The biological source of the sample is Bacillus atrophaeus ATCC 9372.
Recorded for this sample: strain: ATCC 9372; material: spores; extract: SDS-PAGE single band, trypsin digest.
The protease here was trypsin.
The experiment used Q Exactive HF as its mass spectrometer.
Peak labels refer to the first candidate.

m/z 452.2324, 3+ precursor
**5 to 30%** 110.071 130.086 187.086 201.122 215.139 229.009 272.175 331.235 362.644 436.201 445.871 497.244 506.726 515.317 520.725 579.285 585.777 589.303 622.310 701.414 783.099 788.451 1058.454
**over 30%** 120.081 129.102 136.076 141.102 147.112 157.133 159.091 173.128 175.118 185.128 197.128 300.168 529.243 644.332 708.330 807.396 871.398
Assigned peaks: 175.118 (y1 +R), 579.285 (y4 +EM[Oxidation]K), 708.330 (y5 +E), 871.398 (y6 +Y), 436.201 (y6²⁺), 529.243 (y7²⁺ +W), 585.777 (y8²⁺ +L), 185.128 (b2 +LA), 644.332 (y5-CH4SO), 807.396 (y6-CH4SO), 497.244 (y7-CH4SO²⁺), 520.725 (y7-NH3²⁺), 157.133 (a2), 272.175 (internal LW-CO), 300.168 (internal LW), 136.076 (imm Y), 159.091 (imm W)
Interpretation: LALWYEEM[Oxidation]KR [99%]
Explained intensity: 54% | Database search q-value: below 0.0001 | From protein: Adenylosuccinate lyase (BATR1942_00745, A0ABM5LTJ1) | Location: 154-163 | Precursor neutral mass: 1353.675 Da | Stretches of unproven order: L1-A2, E7-K9